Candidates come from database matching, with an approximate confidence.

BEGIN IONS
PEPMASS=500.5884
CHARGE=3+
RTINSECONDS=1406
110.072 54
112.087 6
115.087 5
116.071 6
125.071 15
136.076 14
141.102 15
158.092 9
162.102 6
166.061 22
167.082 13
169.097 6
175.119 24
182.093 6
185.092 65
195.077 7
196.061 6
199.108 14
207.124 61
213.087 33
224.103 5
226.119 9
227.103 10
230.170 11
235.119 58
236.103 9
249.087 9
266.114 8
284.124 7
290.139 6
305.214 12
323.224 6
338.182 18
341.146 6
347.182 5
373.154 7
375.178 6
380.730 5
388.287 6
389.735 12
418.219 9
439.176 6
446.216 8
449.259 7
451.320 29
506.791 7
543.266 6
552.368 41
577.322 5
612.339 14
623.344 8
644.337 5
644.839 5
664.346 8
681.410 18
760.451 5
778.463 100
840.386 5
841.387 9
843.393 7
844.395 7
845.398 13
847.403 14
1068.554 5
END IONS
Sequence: DPAGM(+15.99)PHPETK(+304.21)
Confidence: 99%
Other contenders: none found
Elemental formula: C58[13C]7H103N15[15N]2O21S
Calculated mass: 1498.7411 Da
Error: +1.5 ppm
Backbone bonds with an ion: 8 of 10
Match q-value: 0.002
Protein: Bifunctional 3'-phosphoadenosine 5'-phosphosulfate synthase 2 (PAPSS2, O95340)
Organism: Homo sapiens
Identified fragments:
110.072	imm(H)
141.102	internal PA-CO
169.097	internal PA
185.092	a2
195.077	b2-H2O
199.108	internal PE-CO
207.124	internal PH-CO
213.087	b2
226.119	internal PAG
227.103	internal PE
235.119	internal PH
266.114	b3-H2O
284.124	b3
305.214	whole tag
341.146	b4
373.154	internal PAGM(+15.99)
380.730	y4-H2O^2
389.735	y4^2
439.176	internal GM(+15.99)PH
449.259	y5-H2O^2
451.320	y1
506.791	y6^2
552.368	y2
612.339	y9-CH4SO^2
644.337	y9^2
644.839	y9^2 isotope
681.410	y3
760.451	y4-H2O
778.463	y4

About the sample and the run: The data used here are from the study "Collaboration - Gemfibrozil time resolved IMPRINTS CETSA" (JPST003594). The analysed material came from Homo sapiens. Digested with trypsin. Spectra were recorded on Q Exactive using HCD fragmentation.